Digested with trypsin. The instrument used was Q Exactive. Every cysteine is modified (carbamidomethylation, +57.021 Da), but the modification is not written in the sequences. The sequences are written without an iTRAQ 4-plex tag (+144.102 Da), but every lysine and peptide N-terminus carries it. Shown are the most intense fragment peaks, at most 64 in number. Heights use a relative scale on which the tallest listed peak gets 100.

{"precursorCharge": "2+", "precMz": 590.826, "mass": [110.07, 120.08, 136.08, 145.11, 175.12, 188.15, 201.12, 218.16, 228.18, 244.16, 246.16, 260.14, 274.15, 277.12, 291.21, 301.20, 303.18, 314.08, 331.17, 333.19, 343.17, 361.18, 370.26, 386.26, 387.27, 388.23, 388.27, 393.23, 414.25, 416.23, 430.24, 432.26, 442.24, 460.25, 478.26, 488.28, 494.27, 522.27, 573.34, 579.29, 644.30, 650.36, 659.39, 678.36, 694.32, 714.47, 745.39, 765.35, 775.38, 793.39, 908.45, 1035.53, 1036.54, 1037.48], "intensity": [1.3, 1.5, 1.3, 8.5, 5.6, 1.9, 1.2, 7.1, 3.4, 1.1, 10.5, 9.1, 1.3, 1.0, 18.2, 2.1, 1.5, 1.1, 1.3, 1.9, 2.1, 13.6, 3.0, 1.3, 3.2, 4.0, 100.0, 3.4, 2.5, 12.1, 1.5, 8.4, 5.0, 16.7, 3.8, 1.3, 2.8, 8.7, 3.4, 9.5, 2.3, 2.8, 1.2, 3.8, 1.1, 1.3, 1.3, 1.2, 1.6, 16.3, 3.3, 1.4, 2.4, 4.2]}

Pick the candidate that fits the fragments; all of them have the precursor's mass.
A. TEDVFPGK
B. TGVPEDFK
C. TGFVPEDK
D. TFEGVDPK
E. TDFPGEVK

Option: D; peptide: TFEGVDPK. For the b and y ions, the match counts are 2 for A, 3 for B, 3 for C, 9 for D and 3 for E.

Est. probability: 99%
Assignments:
m/z 120.08: immonium F
m/z 145.11: tag ion
m/z 218.16: a1
m/z 246.16: b1
m/z 277.12: int FE
m/z 291.21: y1
m/z 370.26: y2-H2O
m/z 388.27: y2
m/z 393.23: b2
m/z 494.27: a3
m/z 522.27: b3
m/z 579.29: b4
m/z 650.36: a5
m/z 659.39: y5
m/z 678.36: b5
m/z 775.38: b6-H2O
m/z 793.39: b6